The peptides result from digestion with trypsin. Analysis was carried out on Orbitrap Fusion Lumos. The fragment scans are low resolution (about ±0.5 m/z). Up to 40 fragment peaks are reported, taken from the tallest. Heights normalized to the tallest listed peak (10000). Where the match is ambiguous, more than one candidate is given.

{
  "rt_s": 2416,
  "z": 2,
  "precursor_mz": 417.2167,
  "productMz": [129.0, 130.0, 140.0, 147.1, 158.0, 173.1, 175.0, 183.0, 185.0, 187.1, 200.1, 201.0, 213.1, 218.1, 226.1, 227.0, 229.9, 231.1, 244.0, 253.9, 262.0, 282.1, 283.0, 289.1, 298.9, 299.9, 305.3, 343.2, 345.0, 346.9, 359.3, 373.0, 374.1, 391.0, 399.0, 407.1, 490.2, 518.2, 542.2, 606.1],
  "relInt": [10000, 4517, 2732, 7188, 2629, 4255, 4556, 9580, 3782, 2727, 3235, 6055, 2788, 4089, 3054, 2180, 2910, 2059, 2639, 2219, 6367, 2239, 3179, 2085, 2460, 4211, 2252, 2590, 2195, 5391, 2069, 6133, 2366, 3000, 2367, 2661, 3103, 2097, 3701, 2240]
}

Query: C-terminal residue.
Lysine, K.

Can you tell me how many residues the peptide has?
7 amino acid residues.

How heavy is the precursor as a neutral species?
The expression (m/z − 1.00728) × 2 evaluates to 832.419 Da.

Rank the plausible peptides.
ETLVEDK - 0.98

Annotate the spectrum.
129.0 [y1-18]; 147.1 [y1]; 213.1 [b2-18]; 244.0 [y2-18]; 262.0 [y2]; 391.0 [y3]; 490.2 [y4]

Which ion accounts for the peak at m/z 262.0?
The identity of the m/z 262.0 peak is y2: the last 2 residues (DK), charge 1+.

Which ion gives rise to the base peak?
The peak at m/z 129.0 comes from y1-18, that is, the last residue (K), charge 1+ after loss of water.

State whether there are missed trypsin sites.
The peptide contains none.

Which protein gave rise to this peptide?
Dystrophin (DMD, P11532), residues 1646 to 1652.